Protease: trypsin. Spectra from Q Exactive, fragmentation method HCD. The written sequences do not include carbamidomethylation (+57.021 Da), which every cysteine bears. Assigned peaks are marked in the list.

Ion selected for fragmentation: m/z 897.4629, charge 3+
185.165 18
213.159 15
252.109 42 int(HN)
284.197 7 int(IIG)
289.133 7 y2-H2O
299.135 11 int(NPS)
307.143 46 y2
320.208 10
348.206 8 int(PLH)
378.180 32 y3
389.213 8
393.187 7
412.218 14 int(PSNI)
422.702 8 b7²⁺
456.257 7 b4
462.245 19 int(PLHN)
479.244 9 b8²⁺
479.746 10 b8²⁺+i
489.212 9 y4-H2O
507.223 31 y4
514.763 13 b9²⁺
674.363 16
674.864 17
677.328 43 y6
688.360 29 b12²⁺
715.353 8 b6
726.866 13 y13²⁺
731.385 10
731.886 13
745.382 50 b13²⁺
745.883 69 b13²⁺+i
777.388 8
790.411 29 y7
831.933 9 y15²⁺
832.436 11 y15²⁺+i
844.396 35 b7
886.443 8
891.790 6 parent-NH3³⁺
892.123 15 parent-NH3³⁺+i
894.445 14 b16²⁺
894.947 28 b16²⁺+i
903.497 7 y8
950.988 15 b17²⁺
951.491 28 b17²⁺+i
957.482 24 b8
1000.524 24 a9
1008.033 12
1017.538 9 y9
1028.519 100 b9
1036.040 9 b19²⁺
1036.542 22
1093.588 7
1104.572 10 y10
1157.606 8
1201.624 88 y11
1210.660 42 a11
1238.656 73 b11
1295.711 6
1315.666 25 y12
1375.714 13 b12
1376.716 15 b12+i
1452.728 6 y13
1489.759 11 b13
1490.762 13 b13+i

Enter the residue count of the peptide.
A total of 24 residues.

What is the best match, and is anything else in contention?
AIRDCVELAPLHNPSNIIGIEACK (0.99)

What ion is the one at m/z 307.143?
The annotation at m/z 307.143 is y2, which stands for the last 2 residues (CK), charge 1+.

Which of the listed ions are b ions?
b4, b6, b7, b8, b9, b11, b12, b13, b16, b17 and b19.

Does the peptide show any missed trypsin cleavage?
1, on the C-terminal side of R3.